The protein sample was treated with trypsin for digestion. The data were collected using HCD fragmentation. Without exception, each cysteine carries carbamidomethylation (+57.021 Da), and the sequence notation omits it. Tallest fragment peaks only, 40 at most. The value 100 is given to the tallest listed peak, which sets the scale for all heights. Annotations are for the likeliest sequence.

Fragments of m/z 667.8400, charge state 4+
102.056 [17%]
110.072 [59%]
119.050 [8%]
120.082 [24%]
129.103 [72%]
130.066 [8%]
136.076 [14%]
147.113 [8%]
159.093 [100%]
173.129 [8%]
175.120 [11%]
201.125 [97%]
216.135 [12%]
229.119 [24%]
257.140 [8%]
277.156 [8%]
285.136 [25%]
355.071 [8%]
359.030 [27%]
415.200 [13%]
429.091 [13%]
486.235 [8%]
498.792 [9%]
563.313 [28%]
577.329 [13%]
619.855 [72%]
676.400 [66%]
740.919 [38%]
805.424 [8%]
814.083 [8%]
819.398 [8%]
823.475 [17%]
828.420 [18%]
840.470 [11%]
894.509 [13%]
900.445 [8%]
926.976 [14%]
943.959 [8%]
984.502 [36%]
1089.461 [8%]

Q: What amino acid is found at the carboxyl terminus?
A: R (arginine).

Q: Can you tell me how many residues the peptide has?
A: It contains 23 residues.

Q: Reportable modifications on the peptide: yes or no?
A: Yes, this peptide carries deamidation on N7.

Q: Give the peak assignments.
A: imm(E) = 102.056; imm(W) = 159.093; y1+ = 175.120; a2+ = 201.125; internal SK = 216.135; b2+ = 229.119; b3+ = 415.200; b4+ = 486.235; y9++ = 498.792; y10++ = 563.313; y11++ = 619.855; y12++ = 676.400; y13++ = 740.919; y21+++ = 814.083; y8+ = 840.470; y16++ = 926.976; y17++ = 984.502

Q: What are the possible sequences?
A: DLWASKN[+0.9840]ENEEILERPAQLANAR (confidence 85%); or DLWASKNEN[+0.9840]EEILERPAQLANAR (confidence 10%)

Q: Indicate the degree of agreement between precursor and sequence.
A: Computed m/z 667.8386, giving +2.1 ppm error.

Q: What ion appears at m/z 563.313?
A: The ion y10++ gives the peak at m/z 563.313; it corresponds to the last 10 residues (ERPAQLANAR), charge 2+.

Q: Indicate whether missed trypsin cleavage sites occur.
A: 1, C-terminal to K6.